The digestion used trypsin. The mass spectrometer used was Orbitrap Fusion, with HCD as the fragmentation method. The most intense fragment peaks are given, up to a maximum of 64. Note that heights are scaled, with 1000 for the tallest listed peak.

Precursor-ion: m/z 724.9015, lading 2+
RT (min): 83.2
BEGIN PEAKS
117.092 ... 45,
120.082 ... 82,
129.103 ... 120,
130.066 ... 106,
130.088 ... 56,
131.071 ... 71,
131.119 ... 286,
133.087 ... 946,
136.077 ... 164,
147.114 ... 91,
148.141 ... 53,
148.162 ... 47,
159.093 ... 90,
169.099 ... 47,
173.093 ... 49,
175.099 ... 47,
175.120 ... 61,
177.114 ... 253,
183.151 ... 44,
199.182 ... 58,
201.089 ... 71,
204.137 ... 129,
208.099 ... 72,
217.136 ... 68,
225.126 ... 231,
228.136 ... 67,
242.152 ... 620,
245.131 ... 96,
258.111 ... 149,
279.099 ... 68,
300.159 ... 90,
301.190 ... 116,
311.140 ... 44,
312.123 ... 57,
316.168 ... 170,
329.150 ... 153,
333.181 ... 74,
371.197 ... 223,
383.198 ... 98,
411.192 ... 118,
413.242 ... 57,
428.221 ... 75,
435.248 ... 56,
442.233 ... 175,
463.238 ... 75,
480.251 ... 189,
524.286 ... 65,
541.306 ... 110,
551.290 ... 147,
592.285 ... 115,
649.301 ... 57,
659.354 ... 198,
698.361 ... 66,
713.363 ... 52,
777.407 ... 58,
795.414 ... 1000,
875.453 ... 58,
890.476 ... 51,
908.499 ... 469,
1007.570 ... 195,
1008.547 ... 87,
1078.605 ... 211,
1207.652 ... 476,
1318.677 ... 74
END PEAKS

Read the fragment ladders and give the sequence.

The neutral mass of the precursor (m/z 724.9015, 2+) is 1447.788 Da.

From the C-terminus, the y series, with water plus one proton (19.018) as its origin:
y1 147.114: +128.096 = K
y2 204.137: +57.023 = G
y3 333.181: +129.044 = E
y4 480.251: +147.070 = F
y5 551.290: +71.039 = A
y6 698.361: +147.071 = F
y7 795.414: +97.053 = P
y8 908.499: +113.085 = L/I
y9 1007.570: +99.071 = V
y10 1078.605: +71.035 = A
y11 1207.652: +129.047 = E
Subtracting the last y ion from MH+: 241.14 = maybe L/I + Q; order not shown

b fragments, read from the N-terminus, starting with one proton (1.007):
b2 242.152: +241.145 = maybe L/I + Q; order not shown
b3 371.197: +129.045 = E
b4 442.233: +71.036 = A
b5 541.306: +99.073 = V

Reading, N- to C-terminus: [241.145]EAVLPFAFEGK (unresolved stretches are given as masses). Each L may be isoleucine.

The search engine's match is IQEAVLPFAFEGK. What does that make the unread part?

241.145 = IQ (calculated 241.143)
Calculated mass 1447.771 Da; observed 1447.788 Da.

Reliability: 0.99
Assigned peaks: {"795.41": "y7+", "242.15": "b2+", "1207.65": "y11+", "908.50": "y8+", "225.13": "b2-NH3+", "371.20": "b3+", "1078.61": "y10+", "659.35": "y12-H2O++", "1007.57": "y9+", "480.25": "y4+", "442.23": "b4+", "316.17": "internal PFA", "329.15": "internal QEA", "258.11": "internal QE", "551.29": "y5+", "204.14": "y2+", "129.10": "y1-H2O+", "592.29": "internal PFAFE", "541.31": "b5+", "245.13": "internal PF", "147.11": "y1+", "300.16": "internal EAV", "120.08": "imm. F", "463.24": "internal PFAF", "428.22": "internal QEAV", "1318.68": "y12-NH3+", "333.18": "y3+", "201.09": "internal EA", "217.14": "internal PF-CO", "698.36": "y6+", "777.41": "y7-H2O+", "413.24": "internal EAVL", "130.09": "y1-NH3+", "173.09": "internal EA-CO", "311.14": "internal QEA-H2O"}